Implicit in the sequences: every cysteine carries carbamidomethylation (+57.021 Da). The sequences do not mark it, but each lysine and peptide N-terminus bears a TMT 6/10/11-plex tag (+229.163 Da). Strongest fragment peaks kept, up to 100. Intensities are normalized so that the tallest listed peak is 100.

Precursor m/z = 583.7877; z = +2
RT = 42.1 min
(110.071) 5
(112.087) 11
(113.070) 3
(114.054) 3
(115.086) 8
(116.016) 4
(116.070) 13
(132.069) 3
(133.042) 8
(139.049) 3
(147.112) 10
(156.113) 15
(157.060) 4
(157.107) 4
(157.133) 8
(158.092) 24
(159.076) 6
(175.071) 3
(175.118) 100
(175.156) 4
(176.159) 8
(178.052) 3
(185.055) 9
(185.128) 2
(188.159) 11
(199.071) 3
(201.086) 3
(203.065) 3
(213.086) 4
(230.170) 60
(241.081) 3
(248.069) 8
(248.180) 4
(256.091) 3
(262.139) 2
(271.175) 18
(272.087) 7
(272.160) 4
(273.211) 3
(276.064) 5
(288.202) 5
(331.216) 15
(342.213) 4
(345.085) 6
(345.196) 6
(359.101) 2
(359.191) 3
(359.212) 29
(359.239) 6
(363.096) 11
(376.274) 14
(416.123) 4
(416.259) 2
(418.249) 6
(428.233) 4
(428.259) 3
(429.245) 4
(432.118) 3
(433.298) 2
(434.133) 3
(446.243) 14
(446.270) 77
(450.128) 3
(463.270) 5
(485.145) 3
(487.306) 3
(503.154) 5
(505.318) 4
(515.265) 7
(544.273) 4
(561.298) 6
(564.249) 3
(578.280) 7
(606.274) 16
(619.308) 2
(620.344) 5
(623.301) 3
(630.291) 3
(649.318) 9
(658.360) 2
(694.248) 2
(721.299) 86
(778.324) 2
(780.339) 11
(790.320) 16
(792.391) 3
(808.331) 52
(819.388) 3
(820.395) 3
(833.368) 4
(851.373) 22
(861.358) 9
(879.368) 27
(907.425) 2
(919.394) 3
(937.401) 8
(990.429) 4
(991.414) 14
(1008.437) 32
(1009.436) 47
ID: ESCDSALR
Estimated confidence: almost certain
Mods: only the fixed ones; Molecular formula: C43[13C]4H80N13[15N]O18S; Bonds covered: 7 of 7; Protein: F-actin-capping protein subunit alpha-1 (CAPZA1, P52907); Stretches of unproven order: none
Peak labels: R-17 immonium at 112.087, C(cam) immonium at 133.042, y1-18 at 157.107, int. AL-28 at 157.133, y1-17 at 158.092, int. SA at 159.076, int. DS-28 at 175.071, y1 at 175.118, int. DS-18 at 185.055, int. AL at 185.128, int. DS at 203.065, tag ion at 230.170, int. SC at 248.069, y2-17 at 271.175, int. SAL at 272.160, int. CD at 276.064, y2 at 288.202, a1 at 331.216, y3-17 at 342.213, int. SCD-18 at 345.085, b1 at 359.212, y3 at 359.239, int. SCD at 363.096, a2 at 418.249, b2-18 at 428.233, y4-18 at 428.259, y4-17 at 429.245, int. CDSA at 434.133, b2 at 446.243, y4 at 446.270, int. SCDS at 450.128, y5-17 at 544.273, y5 at 561.298, a3 at 578.280, b3 at 606.274, b4 at 721.299, a5 at 780.339, b5-18 at 790.320, b5 at 808.331, a6 at 851.373, b6-18 at 861.358, b6 at 879.368

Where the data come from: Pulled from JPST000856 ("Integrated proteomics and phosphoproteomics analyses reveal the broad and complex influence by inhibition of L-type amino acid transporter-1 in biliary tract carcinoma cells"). The sample comes from Homo sapiens. Enzyme: trypsin. The instrument used was Q Exactive.